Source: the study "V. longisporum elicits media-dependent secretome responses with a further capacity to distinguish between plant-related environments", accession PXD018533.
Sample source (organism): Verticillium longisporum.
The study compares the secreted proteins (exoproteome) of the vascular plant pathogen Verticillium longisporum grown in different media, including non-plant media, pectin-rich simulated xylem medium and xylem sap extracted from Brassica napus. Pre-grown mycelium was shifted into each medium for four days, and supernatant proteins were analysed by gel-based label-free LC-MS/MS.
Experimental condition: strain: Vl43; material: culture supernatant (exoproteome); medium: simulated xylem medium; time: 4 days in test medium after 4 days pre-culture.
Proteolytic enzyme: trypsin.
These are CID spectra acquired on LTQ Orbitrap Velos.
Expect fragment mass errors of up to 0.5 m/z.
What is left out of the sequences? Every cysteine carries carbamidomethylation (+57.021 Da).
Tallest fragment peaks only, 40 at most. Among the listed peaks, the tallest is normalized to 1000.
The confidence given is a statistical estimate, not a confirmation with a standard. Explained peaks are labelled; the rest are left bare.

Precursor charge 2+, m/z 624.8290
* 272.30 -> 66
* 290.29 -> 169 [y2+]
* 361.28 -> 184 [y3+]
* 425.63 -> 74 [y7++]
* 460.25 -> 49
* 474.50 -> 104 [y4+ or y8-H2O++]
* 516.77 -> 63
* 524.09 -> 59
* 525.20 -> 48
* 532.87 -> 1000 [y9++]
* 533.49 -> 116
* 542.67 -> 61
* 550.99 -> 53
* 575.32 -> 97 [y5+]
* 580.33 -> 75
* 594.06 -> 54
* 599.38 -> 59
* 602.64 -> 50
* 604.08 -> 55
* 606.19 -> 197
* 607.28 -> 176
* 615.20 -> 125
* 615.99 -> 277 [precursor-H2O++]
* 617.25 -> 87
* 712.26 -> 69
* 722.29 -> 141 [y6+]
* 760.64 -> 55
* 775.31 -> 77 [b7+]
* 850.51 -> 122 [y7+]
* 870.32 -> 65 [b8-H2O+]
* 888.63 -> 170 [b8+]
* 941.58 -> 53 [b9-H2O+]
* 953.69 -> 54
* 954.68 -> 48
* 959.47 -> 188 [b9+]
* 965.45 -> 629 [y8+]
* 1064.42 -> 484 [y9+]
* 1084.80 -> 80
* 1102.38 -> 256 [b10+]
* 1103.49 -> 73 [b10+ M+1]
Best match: AIVDQM(ox)TLAE(me)K
Confidence in the match: 90%
Molecular formula: C53H93N13O19S
Calculated mass: 1247.6431 Da
Explained intensity: 71%
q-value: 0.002
Observed mass: 1247.643 Da